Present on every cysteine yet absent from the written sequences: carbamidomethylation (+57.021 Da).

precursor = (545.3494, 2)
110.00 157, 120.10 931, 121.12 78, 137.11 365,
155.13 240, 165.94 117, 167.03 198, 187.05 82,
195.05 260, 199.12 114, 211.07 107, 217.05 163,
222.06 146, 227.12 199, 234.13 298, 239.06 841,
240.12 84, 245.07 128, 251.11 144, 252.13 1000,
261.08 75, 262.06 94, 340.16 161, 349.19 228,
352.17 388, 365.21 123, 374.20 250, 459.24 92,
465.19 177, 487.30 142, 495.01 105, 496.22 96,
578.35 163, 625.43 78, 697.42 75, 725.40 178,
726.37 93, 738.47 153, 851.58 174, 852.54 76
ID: THILLFLPK[+8.0142] [confident]
Modifications: a heavy SILAC label on K9
Molecular formula: C48[13C]6H88N10[15N]2O11
Error: +0.5 ppm
Explained intensity: 67%
Bond coverage: 8 of 8
Protein: Protein disulfide-isomerase (P4HB, P07237)
Residues: 255-263
Species: Homo sapiens
Measured neutral mass: 1088.684 Da
Order not shown by the fragments: none
Assignments:
110.00 157 (Imm-H), 120.10 931 (Imm-F), 121.12 78 (none), 137.11 365 (y1-H2O),
155.13 240 (y1), 165.94 117 (none), 167.03 198 (none), 187.05 82 (none),
195.05 260 (none), 199.12 114 (none), 211.07 107 (a2), 217.05 163 (none),
222.06 146 (none), 227.12 199 (none), 234.13 298 (y2-H2O), 239.06 841 (b2),
240.12 84 (none), 245.07 128 (none), 251.11 144 (none), 252.13 1000 (y2),
261.08 75 (none), 262.06 94 (none), 340.16 161 (none), 349.19 228 (none),
352.17 388 (b3), 365.21 123 (y3), 374.20 250 (none), 459.24 92 (none),
465.19 177 (b4), 487.30 142 (none), 495.01 105 (y8 2+), 496.22 96 (none),
578.35 163 (b5), 625.43 78 (y5), 697.42 75 (a6), 725.40 178 (b6),
726.37 93 (b6 M+1), 738.47 153 (y6), 851.58 174 (y7), 852.54 76 (y7 M+1)

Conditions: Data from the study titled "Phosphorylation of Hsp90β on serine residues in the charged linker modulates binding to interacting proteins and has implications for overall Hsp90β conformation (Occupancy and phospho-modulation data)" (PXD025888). The sample was prepared from Homo sapiens. Recorded on Orbitrap Fusion. The fragment scans are low resolution (about ±0.5 m/z).